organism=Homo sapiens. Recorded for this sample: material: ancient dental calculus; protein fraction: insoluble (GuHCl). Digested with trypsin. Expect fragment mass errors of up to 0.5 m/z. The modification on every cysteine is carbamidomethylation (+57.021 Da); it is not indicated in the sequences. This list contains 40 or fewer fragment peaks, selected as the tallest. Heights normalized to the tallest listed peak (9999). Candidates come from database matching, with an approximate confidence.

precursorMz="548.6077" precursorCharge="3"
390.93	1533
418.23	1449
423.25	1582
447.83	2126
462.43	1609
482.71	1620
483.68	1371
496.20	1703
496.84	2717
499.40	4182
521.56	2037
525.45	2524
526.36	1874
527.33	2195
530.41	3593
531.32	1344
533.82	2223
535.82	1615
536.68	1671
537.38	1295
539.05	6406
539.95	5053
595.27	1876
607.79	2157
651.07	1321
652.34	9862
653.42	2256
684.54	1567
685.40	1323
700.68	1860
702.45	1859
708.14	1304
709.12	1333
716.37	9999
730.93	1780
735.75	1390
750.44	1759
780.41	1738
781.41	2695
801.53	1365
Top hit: VIKDFM(ox)IQ(deam)GGDFTR
Probability: 0.95
Not ruled out: none
Mods: oxidation on M6 and deamidation on Q8
Chemical formula: C73H114N18O23S
Calculated monoisotopic mass: 1642.8025 Da
Precursor error: -0.7 ppm
Residues the ladder does not order: V1-I2, K3-F5, G10-D11, F12-R14
Fragment matches:
423.25 y3
447.83 y8^2
496.84 b8^2
521.56 y9^2
525.45 b9^2
595.27 y5
652.34 y6
653.42 y6 13C
716.37 y12^2
750.44 b6
781.41 y7